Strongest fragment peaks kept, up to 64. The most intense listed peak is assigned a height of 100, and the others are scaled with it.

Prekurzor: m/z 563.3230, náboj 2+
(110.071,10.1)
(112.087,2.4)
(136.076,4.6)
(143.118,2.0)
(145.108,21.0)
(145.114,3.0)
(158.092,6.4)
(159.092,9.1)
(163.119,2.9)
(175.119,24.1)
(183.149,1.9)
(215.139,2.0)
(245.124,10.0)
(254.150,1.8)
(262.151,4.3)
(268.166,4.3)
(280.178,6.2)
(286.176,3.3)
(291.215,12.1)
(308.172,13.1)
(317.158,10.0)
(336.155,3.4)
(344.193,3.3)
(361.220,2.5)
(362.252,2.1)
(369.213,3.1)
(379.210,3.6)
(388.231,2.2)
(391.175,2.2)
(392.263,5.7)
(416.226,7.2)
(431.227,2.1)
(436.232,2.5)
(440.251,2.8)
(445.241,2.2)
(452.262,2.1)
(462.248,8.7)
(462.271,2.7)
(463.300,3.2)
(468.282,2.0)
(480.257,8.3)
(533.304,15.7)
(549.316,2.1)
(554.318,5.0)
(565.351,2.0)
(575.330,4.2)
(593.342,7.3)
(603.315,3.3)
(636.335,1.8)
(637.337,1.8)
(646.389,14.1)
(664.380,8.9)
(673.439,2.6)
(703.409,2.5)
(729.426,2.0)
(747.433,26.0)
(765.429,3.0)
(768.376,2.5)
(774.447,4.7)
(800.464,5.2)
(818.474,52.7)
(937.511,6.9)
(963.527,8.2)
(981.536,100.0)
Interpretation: (+144.10)-YATLATVSR - near certain
Chemical formula: C47[13C]3H84N13[15N]O15
Precursor error: +0.3 ppm
Bonds covered: 8 of 8
Organism: Mus musculus
Residues whose order the peaks leave open: none
Fragment ions: 112.087 is imm. R-NH3; 136.076 is imm. Y; 145.108 is cleaved tag; 158.092 is y1-NH3; 175.119 is y1; 215.139 is internal-TL; 245.124 is y2-NH3; 262.151 is y2; 268.166 is internal-ATL-H2O; 280.178 is a1; 286.176 is internal-ATL; 308.172 is b1; 344.193 is y3-NH3; 361.220 is y3; 379.210 is b2; 445.241 is y4-NH3; 452.262 is a3; 462.248 is b3-H2O; 462.271 is y4; 480.257 is b3; 533.304 is y5; 554.318 is parent-H2O²⁺; 565.351 is a4; 575.330 is b4-H2O; 593.342 is b4; 646.389 is y6; 664.380 is b5; 729.426 is y7-H2O; 747.433 is y7; 765.429 is b6; 800.464 is y8-H2O; 818.474 is y8

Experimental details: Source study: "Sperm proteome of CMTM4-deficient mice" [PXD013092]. Sample species: Mus musculus. Recorded for this sample: material: sperm; itraq mix: Cmtm4 knockout and wild type. Protease for the digest: trypsin. The data come from Q Exactive.